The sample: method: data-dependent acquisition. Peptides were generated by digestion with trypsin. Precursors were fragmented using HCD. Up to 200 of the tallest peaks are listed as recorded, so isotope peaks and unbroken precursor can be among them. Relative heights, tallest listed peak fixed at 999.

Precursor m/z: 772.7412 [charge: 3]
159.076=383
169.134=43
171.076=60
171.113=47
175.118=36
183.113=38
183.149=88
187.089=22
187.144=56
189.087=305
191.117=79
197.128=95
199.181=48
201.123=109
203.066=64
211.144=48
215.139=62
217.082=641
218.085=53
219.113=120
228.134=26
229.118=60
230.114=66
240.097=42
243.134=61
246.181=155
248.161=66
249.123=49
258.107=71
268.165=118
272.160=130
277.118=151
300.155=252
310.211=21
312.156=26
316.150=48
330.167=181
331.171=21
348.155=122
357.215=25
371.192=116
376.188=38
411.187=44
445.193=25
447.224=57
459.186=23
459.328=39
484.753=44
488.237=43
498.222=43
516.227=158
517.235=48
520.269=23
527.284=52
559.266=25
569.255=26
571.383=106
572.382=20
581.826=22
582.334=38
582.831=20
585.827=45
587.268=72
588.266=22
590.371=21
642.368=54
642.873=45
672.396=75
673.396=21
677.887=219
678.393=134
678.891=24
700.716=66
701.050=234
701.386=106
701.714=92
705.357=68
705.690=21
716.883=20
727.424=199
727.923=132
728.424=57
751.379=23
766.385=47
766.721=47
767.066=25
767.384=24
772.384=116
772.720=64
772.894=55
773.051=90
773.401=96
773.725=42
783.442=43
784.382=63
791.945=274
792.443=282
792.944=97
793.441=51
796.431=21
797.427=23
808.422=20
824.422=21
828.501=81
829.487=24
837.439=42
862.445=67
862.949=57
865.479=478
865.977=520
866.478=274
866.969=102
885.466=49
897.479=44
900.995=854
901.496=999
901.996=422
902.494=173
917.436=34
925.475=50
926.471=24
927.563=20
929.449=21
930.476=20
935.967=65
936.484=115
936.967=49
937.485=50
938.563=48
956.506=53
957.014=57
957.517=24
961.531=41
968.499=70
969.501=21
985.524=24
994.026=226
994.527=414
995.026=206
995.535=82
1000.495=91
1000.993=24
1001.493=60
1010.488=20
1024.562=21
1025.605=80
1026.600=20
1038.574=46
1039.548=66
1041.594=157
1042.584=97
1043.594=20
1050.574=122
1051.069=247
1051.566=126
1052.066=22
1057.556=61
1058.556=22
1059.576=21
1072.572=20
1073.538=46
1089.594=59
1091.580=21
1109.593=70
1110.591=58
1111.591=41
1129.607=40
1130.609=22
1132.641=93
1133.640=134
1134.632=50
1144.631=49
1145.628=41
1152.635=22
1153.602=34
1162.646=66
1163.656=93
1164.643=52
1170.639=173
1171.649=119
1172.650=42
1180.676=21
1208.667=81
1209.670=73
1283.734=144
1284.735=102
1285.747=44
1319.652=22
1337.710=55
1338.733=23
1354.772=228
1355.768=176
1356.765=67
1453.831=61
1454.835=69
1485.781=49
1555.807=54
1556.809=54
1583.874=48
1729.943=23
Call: SELE[Carbamidomethyl]AFEVALENVRPTVEVK
Assignment confidence: 0.90
Share of listed intensity explained: 67%
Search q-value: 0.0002
Observed mass: 2315.202 Da
What each peak is:
- 171.113: internal-VA
- 183.113: internal-TV-H2O
- 189.087: a(2)+
- 191.117: internal-AF-CO
- 201.123: internal-TV
- 215.139: internal-EL-CO
- 217.082: b(2)+
- 218.085: b(2)+ iso1
- 219.113: internal-AF
- 229.118: internal-EV
- 230.114: internal-E[Carbamidomethyl]A-CO
- 240.097: internal-E[Carbamidomethyl]A-H2O
- 243.134: internal-EL
- 246.181: y(2)+
- 249.123: internal-FE-CO
- 258.107: internal-E[Carbamidomethyl]A
- 272.160: internal-LE[Carbamidomethyl]-CO
- 277.118: internal-FE
- 300.155: internal-LE[Carbamidomethyl]
- 312.156: b(3)-H2O+
- 330.167: b(3)+
- 331.171: b(3)+ iso1
- 348.155: internal-AFE
- 357.215: y(3)-H2O+
- 371.192: internal-LE[Carbamidomethyl]A
- 376.188: internal-FEV
- 447.224: internal-AFEV
- 488.237: a(4)+
- 498.222: b(4)-H2O+
- 516.227: b(4)+
- 517.235: b(4)+ iso1
- 569.255: b(5)-H2O+
- 585.827: y(10)++
- 587.268: b(5)+
- 588.266: b(5)+ iso1
- 642.368: y(11)++
- 642.873: y(11)++ iso1
- 672.396: y(6)+
- 673.396: y(6)+ iso1
- 677.887: y(12)++
- 678.393: y(12)++ iso1
- 678.891: y(12)++ iso2
- 700.716: y(18)+++
- 727.424: y(13)++
- 727.923: y(13)++ iso1
- 728.424: y(13)++ iso2
- 767.066: p-NH3+++
- 783.442: y(14)-NH3++
- 791.945: y(14)++
- 792.443: y(14)++ iso1
- 792.944: y(14)++ iso2
- 793.441: y(14)++ iso3
- 828.501: y(7)+
- 862.445: b(15)-H2O++
- 862.949: b(15)-H2O++ iso1
- 865.479: y(15)++
- 865.977: y(15)++ iso1
- 866.478: y(15)++ iso2
- 900.995: y(16)++
- 901.496: y(16)++ iso1
- 901.996: y(16)++ iso2
- 902.494: y(16)++ iso3
- 927.563: y(8)+
- 985.524: y(17)-NH3++
- 994.026: y(17)++
- 994.527: y(17)++ iso1
- 995.026: y(17)++ iso2
- 995.535: y(17)++ iso3
- 1024.562: y(9)-NH3+
- 1041.594: y(9)+
- 1050.574: y(18)++
- 1051.069: y(18)++ iso1
- 1051.566: y(18)++ iso2
- 1052.066: y(18)++ iso3
- 1152.635: y(10)-H2O+
- 1153.602: y(10)-NH3+
- 1170.639: y(10)+
- 1171.649: y(10)+ iso1
- 1172.650: y(10)+ iso2
- 1283.734: y(11)+
- 1284.735: y(11)+ iso1
- 1285.747: y(11)+ iso2
- 1354.772: y(12)+
- 1355.768: y(12)+ iso1
- 1356.765: y(12)+ iso2
- 1453.831: y(13)+
- 1454.835: y(13)+ iso1
- 1729.943: y(15)+